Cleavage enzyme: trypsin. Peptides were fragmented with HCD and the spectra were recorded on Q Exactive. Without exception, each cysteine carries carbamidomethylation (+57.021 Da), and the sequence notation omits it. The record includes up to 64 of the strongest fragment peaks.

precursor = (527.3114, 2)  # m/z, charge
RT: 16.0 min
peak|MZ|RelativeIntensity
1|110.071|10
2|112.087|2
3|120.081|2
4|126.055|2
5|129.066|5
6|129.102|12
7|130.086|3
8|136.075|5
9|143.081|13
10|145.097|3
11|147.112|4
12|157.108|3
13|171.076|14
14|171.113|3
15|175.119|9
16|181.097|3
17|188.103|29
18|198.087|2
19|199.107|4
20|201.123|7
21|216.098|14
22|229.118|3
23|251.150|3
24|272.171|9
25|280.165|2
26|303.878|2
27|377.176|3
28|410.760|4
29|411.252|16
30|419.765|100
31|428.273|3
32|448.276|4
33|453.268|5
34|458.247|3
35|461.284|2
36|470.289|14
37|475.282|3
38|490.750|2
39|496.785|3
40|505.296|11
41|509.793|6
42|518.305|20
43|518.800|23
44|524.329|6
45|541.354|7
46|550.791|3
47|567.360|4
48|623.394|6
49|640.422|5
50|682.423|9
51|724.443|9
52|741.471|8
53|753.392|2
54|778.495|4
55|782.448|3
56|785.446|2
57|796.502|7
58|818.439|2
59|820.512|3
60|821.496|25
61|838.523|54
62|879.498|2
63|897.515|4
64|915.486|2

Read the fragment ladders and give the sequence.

The precursor, m/z 527.3114 with charge state 2+, has neutral mass 1052.608 Da.

In the y series, reading runs from the C-terminus and begins at water plus a proton (19.018):
y1 175.119: +156.101 = R
y2 272.171: +97.052 = P
y3 428.273: +156.102 = R
y4 541.354: +113.081 = L/I
y5 640.422: +99.068 = V
y6 741.471: +101.049 = T
y7 838.523: +97.052 = P
What remains between the final y ion and the whole peptide (MH+)? 215.09 = tentatively N + T, or Q + S, order unknown

b ladder from the N-terminus, baseline proton = 1.007:
b2 216.098: +215.091 = tentatively N + T, or Q + S, order unknown
b ion 782.448: +566.350 = an unresolved gap
b ion 879.498: +97.050 = P
Delta mass, final b ion to full peptide (MH+ minus water): 156.11 = R

These singly charged ions give only part of the sequence: <gap 215.091>PTVLRPR. I and L are not distinguished.

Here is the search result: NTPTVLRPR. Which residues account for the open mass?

The gap of 215.091 is NT, calculated 215.091.
Peptide mass: 1052.609 Da (calculated).

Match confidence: 0.99
Annotation: 175.119 [y1]; 272.171 [y2]; 428.273 [y3]; 541.354 [y4]; 640.422 [y5]; 741.471 [y6]; 838.523 [y7]; 419.765 [y7++]; 470.289 [y8++]; 216.098 [b2]; 782.448 [b7]; 879.498 [b8]; 157.108 [y1-H2O]; 524.329 [y4-NH3]; 623.394 [y5-NH3]; 724.443 [y6-NH3]; 820.512 [y7-H2O]; 821.496 [y7-NH3]; 410.760 [y7-H2O++]; 461.284 [y8-H2O++]; 198.087 [b2-H2O]; 188.103 [a2]; 518.305 [precursor-H2O++]; 518.800 [precursor-NH3++]; 171.113 [TP-CO internal]; 181.097 [TP-H2O internal]; 199.107 [TP internal]; 201.123 [TV internal]; 567.360 [PTVLR internal]; 112.087 [Imm-R-NH3]